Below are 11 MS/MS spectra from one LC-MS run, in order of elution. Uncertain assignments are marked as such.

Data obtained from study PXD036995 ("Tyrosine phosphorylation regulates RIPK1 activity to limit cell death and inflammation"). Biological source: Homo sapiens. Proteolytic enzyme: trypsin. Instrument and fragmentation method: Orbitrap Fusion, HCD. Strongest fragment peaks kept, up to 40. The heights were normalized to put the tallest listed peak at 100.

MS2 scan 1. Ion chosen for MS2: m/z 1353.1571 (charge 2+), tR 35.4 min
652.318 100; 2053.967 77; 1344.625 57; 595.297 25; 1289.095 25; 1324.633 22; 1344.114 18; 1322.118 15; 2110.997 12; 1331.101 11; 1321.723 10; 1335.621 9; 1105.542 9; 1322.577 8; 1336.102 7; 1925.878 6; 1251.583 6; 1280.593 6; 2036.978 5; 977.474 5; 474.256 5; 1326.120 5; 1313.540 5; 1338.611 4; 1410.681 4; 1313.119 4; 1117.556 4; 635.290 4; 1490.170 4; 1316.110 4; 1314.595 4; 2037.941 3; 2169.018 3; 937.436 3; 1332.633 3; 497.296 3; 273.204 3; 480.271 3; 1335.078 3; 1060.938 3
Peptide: [+57.0215]-RVSHDPFAQQRPYENFQNTEGK
ID confidence: 20%
Other contenders: RVSH[+57.0215]DPFAQQRPYENFQNTEGK, probability 15%; RVSHD[+57.0215]PFAQQRPYENFQNTEGK, probability 5%
Localization is not certain.
Annotated peaks (first sequence): {"652.318": "b5", "2053.967": "y17", "1344.625": "precursor-NH3 2+", "1344.114": "precursor-H2O 2+", "1251.583": "b20 2+", "2036.978": "y17-NH3", "635.290": "b5-NH3", "2169.018": "y18", "937.436": "y8"}

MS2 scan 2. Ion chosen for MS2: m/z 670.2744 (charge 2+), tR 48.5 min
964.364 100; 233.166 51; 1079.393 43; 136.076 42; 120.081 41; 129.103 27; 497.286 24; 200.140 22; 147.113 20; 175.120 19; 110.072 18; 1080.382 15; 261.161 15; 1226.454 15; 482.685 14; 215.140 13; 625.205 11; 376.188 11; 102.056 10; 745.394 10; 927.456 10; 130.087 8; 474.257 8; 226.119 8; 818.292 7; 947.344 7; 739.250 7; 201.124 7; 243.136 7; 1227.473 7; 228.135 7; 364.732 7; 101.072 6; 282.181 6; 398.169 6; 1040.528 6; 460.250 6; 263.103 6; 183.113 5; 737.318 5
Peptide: IFDPQNPDENE with a sodium ion in place of a proton (+21.982 Da); the site is not settled
ID confidence: 90%
Protein match: Crk-like protein (CRKL, P46109)
Annotated peaks: {"964.364": "y8", "233.166": "a2", "1079.393": "y9", "120.081": "Imm-F", "261.161": "b2", "1226.454": "y10", "625.205": "y5", "376.188": "b3", "102.056": "Imm-E", "226.119": "int. PQ", "947.344": "y8-NH3", "739.250": "y6", "101.072": "Imm-Q", "263.103": "int. FD"}

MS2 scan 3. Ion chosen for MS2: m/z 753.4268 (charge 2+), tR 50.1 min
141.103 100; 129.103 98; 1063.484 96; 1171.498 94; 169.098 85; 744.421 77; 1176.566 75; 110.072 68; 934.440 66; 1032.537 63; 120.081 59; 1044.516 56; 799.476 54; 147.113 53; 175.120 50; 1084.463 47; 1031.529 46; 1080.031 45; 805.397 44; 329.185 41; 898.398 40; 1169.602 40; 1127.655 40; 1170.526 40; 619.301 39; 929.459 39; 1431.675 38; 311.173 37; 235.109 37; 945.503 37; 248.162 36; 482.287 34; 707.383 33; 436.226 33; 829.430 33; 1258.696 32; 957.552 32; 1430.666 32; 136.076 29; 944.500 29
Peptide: RTLTIVDTGIGMTK
ID confidence: 45%
Other contenders: RTLTLVDTGIGMTK, probability 45%
Leucine and isoleucine cannot be told apart here.
Annotated peaks (first sequence): {"129.103": "y1-H2O", "744.421": "precursor-H2O 2+", "799.476": "b7", "147.113": "y1", "1127.655": "b11", "248.162": "y2", "707.383": "y7", "436.226": "y4", "1258.696": "b12", "957.552": "b9"}

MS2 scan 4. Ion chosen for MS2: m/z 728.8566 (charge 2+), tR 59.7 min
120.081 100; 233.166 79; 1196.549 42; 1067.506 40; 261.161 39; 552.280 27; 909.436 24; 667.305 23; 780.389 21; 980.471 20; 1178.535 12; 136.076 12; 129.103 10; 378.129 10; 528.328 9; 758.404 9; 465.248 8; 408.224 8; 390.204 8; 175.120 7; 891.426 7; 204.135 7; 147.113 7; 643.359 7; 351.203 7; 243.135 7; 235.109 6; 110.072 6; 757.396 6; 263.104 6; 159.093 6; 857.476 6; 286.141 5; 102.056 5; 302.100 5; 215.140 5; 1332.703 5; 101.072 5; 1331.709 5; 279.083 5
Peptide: FLESAELDSGGFGK
ID confidence: 99%
Formula: C65H97N15O23; Calculated mass: 1455.6882 Da; Precursor error: +7.2 ppm; Protein match: Receptor-interacting serine/threonine-protein kinase 1 (RIPK1, Q13546); Specificity: one end was not made by the enzyme
Annotated peaks: {"120.081": "Imm-F", "233.166": "a2", "1196.549": "y12", "1067.506": "y11", "261.161": "b2", "552.280": "y6", "909.436": "y9", "667.305": "y7", "780.389": "y8", "980.471": "y10", "1178.535": "y12-H2O", "129.103": "y1-H2O", "465.248": "y5", "408.224": "y4", "390.204": "b3", "891.426": "y9-H2O", "204.135": "y2", "147.113": "y1", "351.203": "y3", "243.135": "int. LE", "102.056": "Imm-E", "215.140": "int. LE-CO"}

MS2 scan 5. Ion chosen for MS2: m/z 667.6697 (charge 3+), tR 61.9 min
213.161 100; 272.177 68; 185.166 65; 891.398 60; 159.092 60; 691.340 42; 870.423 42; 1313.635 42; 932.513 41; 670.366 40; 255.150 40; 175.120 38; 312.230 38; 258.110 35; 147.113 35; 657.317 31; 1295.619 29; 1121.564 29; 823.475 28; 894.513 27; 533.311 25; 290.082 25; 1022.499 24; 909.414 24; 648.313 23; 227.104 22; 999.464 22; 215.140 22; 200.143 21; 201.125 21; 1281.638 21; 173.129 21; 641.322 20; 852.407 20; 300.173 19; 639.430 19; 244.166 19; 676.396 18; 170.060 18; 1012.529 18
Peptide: WLSTSIPEAQW[+31.9898]HSSLAR
ID confidence: 40%
Annotated peaks: {"272.177": "a2", "159.092": "Imm-W", "870.423": "y7-H2O", "1313.635": "y11", "670.366": "y6", "175.120": "y1", "657.317": "y11 2+", "1295.619": "y11-H2O", "533.311": "y5", "648.313": "y11-H2O 2+", "999.464": "y8-NH3", "300.173": "b2"}

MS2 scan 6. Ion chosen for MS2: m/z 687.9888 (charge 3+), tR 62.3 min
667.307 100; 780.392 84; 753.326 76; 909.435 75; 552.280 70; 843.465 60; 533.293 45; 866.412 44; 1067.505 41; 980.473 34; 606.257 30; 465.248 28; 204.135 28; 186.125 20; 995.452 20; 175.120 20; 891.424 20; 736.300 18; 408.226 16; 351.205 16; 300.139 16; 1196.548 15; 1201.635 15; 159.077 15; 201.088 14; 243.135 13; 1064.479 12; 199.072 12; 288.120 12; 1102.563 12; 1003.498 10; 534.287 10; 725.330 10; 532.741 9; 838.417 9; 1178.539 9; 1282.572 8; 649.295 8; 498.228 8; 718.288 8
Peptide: MK[+57.0215]SSDFLESAELDSGGFGK
ID confidence: 55%
Other contenders: [+57.0215]-MKSSDFLESAELDSGGFGK, probability 10%; M[+57.0215]KSSDFLESAELDSGGFGK, probability 5%
Localization is not certain.
Annotated peaks (first sequence): {"667.307": "y7", "780.392": "y8", "753.326": "b6", "909.435": "y9", "552.280": "y6", "866.412": "b7", "1067.505": "y11", "980.473": "y10", "606.257": "b5", "465.248": "y5", "204.135": "y2", "186.125": "y2-H2O", "995.452": "b8", "891.424": "y9-H2O", "736.300": "b6-NH3", "408.226": "y4", "351.205": "y3", "300.139": "b2-NH3", "1196.548": "y12", "159.077": "int. SA", "201.088": "int. AE", "243.135": "int. LE", "1064.479": "b9-H2O", "288.120": "int. ESA", "725.330": "a6", "532.741": "b9-H2O 2+", "838.417": "a7", "1178.539": "y12-H2O", "1282.572": "b11", "649.295": "y7-H2O", "498.228": "b8 2+"}

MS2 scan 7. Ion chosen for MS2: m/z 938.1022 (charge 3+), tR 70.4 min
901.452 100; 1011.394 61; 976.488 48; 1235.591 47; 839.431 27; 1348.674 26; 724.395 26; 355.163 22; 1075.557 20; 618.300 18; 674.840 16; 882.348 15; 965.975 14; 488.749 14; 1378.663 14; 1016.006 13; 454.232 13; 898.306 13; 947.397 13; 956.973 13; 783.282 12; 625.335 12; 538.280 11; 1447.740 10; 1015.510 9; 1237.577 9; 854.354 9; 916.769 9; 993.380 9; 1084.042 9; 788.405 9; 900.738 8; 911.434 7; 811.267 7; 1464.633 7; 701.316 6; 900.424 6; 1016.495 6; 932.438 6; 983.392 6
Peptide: ISM[+15.9949]FC[+47.9847]HVEPEQVIC[+57.0215]VHDVSSIYR
ID confidence: 85%
Formula: C120H186N32O40S3; Calculated mass: 2811.2666 Da; Precursor error: +6.4 ppm; Protein match: CTP synthase 1 (CTPS1, P17812)
Annotated peaks: {"901.452": "y15 2+", "1011.394": "b8", "976.488": "y8", "1235.591": "y10", "839.431": "y7", "1348.674": "y11", "724.395": "y6", "355.163": "int. PEQ", "1075.557": "y9", "618.300": "y10 2+", "674.840": "y11 2+", "882.348": "b7", "965.975": "y16 2+", "488.749": "y8 2+", "1016.006": "y17 2+ isotope", "454.232": "int. PEQV", "947.397": "b8-CH4SO", "956.973": "y16-H2O 2+", "783.282": "b6", "625.335": "y5", "538.280": "y9 2+", "1447.740": "y12", "1015.510": "y17 2+", "854.354": "a7", "916.769": "precursor-CH4SO 3+", "993.380": "b8-H2O", "1084.042": "y18 2+", "788.405": "y13 2+", "1464.633": "b12"}

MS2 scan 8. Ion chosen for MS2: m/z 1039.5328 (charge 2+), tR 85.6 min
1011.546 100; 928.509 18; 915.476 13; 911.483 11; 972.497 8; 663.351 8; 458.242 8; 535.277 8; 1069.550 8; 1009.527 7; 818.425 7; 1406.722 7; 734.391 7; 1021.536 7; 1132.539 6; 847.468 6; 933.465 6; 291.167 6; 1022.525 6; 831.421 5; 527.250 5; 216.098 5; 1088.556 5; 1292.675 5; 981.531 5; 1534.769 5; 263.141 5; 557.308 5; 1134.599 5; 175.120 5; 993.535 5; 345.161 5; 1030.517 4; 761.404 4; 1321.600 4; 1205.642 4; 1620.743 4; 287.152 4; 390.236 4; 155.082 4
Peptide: QSSQIQNSAC[+71.0371]ILASWVSGK
ID confidence: 75%
Annotated peaks: {"663.351": "y6", "458.242": "int. LASW", "1406.722": "y13", "734.391": "y7", "847.468": "y8", "291.167": "y3", "527.250": "b5-NH3", "216.098": "b2", "1292.675": "y12", "1534.769": "y14", "1134.599": "y10", "1030.517": "precursor-H2O 2+", "1205.642": "y11", "390.236": "y4"}

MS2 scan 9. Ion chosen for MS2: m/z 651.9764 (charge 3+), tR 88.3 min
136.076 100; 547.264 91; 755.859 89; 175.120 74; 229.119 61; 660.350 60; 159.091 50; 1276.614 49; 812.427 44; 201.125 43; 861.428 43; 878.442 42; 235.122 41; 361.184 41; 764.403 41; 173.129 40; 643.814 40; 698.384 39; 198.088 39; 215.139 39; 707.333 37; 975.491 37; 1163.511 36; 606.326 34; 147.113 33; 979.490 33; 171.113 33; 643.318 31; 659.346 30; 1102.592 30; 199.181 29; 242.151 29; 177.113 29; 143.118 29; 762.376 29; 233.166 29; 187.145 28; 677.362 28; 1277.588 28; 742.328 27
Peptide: unidentified

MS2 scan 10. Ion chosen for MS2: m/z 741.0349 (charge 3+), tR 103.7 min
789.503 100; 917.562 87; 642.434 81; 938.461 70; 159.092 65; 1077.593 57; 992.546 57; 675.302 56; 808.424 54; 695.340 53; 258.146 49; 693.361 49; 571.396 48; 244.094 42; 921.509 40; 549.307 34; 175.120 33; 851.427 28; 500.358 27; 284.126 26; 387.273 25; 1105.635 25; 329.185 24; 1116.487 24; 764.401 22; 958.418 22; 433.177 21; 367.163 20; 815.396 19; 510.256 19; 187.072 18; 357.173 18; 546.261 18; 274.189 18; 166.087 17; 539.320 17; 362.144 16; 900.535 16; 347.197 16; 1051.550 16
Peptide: no reliable match

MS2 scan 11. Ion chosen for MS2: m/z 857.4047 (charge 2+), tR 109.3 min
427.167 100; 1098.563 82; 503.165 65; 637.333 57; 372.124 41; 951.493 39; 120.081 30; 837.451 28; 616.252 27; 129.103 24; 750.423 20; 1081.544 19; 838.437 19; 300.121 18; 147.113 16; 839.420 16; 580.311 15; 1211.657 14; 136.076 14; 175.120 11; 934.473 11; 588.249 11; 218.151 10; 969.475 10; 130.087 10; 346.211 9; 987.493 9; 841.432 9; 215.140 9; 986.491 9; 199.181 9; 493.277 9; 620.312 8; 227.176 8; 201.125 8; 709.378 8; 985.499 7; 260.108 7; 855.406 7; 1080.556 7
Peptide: C[+39.9949]LDMIFNSIGSFQAK
ID confidence: 70%
Annotated peaks: {"1098.563": "y10", "503.165": "b4", "637.333": "y6", "372.124": "b3", "951.493": "y9", "120.081": "Imm-F", "837.451": "y8", "616.252": "b5", "129.103": "y1-H2O", "750.423": "y7", "1081.544": "y10-NH3", "147.113": "y1", "580.311": "y5", "1211.657": "y11", "934.473": "y9-NH3", "218.151": "y2", "130.087": "y1-NH3", "346.211": "y3", "493.277": "y4", "620.312": "y6-NH3", "201.125": "y2-NH3", "1080.556": "y10-H2O"}